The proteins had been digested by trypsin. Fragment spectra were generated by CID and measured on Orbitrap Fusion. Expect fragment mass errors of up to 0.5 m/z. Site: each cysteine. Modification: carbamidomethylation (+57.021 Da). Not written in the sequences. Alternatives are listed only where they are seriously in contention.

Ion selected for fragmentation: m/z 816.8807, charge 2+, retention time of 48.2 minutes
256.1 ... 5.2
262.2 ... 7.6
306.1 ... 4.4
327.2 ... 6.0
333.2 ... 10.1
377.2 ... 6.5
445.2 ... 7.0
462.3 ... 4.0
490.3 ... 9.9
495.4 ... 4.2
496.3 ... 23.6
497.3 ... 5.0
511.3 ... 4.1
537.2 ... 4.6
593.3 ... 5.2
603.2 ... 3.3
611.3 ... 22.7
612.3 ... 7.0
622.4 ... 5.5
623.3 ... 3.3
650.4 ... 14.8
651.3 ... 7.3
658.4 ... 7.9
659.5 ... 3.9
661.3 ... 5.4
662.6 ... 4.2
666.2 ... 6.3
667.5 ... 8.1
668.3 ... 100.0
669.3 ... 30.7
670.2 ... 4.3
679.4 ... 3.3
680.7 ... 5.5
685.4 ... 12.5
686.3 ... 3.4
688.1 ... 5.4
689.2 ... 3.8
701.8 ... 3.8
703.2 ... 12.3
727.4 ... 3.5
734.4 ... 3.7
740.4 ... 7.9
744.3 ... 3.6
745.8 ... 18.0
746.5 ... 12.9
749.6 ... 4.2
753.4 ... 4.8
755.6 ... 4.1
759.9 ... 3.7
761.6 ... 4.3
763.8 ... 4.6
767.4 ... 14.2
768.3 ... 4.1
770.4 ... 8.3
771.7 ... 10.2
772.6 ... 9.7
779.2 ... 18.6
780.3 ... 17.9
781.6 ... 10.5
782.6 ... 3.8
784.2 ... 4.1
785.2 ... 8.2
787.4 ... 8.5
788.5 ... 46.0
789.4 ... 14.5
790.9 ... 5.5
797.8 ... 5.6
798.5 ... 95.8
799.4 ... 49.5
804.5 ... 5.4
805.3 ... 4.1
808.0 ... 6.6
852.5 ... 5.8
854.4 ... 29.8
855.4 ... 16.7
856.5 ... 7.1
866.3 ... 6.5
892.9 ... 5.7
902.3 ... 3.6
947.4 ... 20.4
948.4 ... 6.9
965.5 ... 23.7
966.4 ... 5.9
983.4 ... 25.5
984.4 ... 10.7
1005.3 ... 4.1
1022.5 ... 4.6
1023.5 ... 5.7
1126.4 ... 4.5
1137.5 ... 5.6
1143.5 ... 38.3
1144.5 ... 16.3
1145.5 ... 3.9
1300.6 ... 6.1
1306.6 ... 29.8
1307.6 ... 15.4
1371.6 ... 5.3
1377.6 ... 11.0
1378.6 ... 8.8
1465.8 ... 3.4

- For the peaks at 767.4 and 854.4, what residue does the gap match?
  The gap comes to 87.0. The residue that fits is serine (S), residue mass 87.0.

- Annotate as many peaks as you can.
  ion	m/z
y6	668.3
y10	1143.5
y6 iso1	669.3
y11	1306.6
y8	854.4
y9	983.4
b9	965.5
y4	496.3
y5	611.3
b9-H2O	947.4
b7	779.2
y13 2+	745.8
y8 iso1	855.4
y10 iso1	1144.5
y11 iso1	1307.6
b6	650.4
y7	767.4
y12	1377.6
y9 iso1	984.4
y14 2+	781.6
y3	333.2
b5	490.3
y12 iso1	1378.6
y2	262.2
y5 iso1	612.3
b9-H2O iso1	948.4
b8	866.3
b12	1300.6
b4	327.2
b11	1137.5
a6	622.4
b13	1371.6
y5-H2O	593.3
b3	256.1
y4 iso1	497.3
b10	1022.5
y10-NH3	1126.4
y7 iso1	768.3
a5	462.3

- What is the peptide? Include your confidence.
    AAIAYCESVGDYASR (secure, 99%)

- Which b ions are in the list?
  b3, b4, b5, b6, b7, b8, b9, b10, b11, b12 and b13.

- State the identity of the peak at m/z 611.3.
  m/z 611.3 is assigned as y5, that is, the last 5 residues (DYASR), charge 1+.